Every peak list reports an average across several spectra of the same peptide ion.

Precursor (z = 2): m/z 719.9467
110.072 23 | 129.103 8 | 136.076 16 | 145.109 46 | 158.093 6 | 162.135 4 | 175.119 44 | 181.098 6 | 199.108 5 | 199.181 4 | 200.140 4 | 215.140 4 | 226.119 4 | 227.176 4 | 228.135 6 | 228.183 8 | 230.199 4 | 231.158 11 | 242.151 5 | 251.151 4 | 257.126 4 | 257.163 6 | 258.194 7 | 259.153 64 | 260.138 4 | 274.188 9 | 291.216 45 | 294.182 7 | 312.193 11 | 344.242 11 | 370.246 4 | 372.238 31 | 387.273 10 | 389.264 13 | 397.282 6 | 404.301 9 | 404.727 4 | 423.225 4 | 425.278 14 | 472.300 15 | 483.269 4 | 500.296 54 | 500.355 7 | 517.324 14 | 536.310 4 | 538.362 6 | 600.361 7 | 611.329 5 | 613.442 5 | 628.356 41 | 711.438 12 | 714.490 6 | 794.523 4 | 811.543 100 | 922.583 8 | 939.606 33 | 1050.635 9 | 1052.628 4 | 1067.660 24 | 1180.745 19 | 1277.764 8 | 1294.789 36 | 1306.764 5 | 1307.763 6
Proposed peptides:
1. (itraq4)-NLQQPTLIIVR | 99%
Mods: an iTRAQ 4-plex tag on the N-terminus; Formula: C62[13C]3H115N18[15N]O17; Calculated mass: 1437.8789 Da; Explained intensity: 74%; Cleavages seen: 10 of 10
Fragment ions:
145.109,tag ion
158.093,y1-NH3
175.119,y1
181.098,PT-H2O internal
199.108,PT internal
199.181,LI-CO internal
215.140,TL internal
226.119,QP internal
227.176,LI internal
231.158,a1
242.151,LQ internal
257.126,QQ internal
257.163,y2-NH3
259.153,b1
274.188,y2
294.182,PTL-H2O internal
312.193,PTL internal
344.242,a2
370.246,y3-NH3
372.238,b2
387.273,y3
425.278,PTLI internal
472.300,a3
483.269,b3-NH3
500.296,b3
500.355,y4
538.362,PTLII internal
600.361,a4
611.329,b4-NH3
613.442,y5
628.356,b4
711.438,precursor-NH3 2+
714.490,y6
794.523,y7-NH3
811.543,y7
922.583,y8-NH3
939.606,y8
1050.635,y9-NH3
1052.628,b8
1067.660,y9
1180.745,y10

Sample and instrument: Sample source (organism): Plasmodium falciparum. Fragmentation technique: HCD.